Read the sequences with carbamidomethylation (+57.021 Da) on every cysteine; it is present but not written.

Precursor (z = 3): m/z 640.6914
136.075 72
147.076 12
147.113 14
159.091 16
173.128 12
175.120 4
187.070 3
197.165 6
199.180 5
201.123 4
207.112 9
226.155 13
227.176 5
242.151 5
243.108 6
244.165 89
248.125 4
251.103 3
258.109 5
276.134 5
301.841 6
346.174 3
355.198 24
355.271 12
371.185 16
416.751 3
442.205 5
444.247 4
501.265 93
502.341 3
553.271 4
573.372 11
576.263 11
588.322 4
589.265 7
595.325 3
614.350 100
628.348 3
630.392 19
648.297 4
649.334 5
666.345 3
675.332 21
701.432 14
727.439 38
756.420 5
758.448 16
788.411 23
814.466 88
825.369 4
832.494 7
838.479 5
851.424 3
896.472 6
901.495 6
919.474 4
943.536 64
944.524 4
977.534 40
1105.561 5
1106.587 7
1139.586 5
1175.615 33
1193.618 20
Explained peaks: 147.113 y1; 244.165 y2; 444.247 y4; 501.265 y5; 614.350 y6; 727.439 y7; 814.466 y8; 977.534 y9; 896.472 y18 2+; 355.271 b3; 502.341 b4; 573.372 b5; 630.392 b6; 701.432 b7; 758.448 b8; 943.536 b10; 1106.587 b11; 1193.618 b12; 226.155 y2-H2O; 355.198 y3-H2O; 1175.615 b12-H2O; 588.322 b12-H2O 2+; 173.128 int SI-CO; 199.180 int II-CO; 201.123 int SI; 227.176 int II; 242.151 int LGA; 243.108 int GGQ; 251.103 int YS; 258.109 int GAE; 276.134 int FAG; 136.075 immonium Y
Ranked matches:
- KIIFAGAGGQYSILGAEPK (99%)
Modified residues: none
Theoretical neutral mass: 1919.0516 Da
Error: +0.4 ppm
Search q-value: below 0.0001
From protein: RCC1-like domain-containing protein (SMACR_00722, A0A8S9A1E7)
Location: 601-619
Protein's organism: Sordaria macrospora
Observed mass: 1919.052 Da
Residues whose order the peaks leave open: G9-Q10, A16-E17
Looks chimeric with: LNHINGPSWLIVDANEK/3 at m/z 640.67, with 576.263 y5; 675.332 y6; 788.411 y7; 901.495 y8

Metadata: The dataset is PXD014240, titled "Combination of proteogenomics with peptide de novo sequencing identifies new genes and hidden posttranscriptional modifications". The biological source of the sample is Sordaria macrospora. Sample details: strain: R19027 (wild type); genotype: wild type; genome: PRJNA391581; material: mycelium; time: 7 days; medium: BMM liquid medium; method: trypsin digestion, pH 8. Digestion enzyme: trypsin.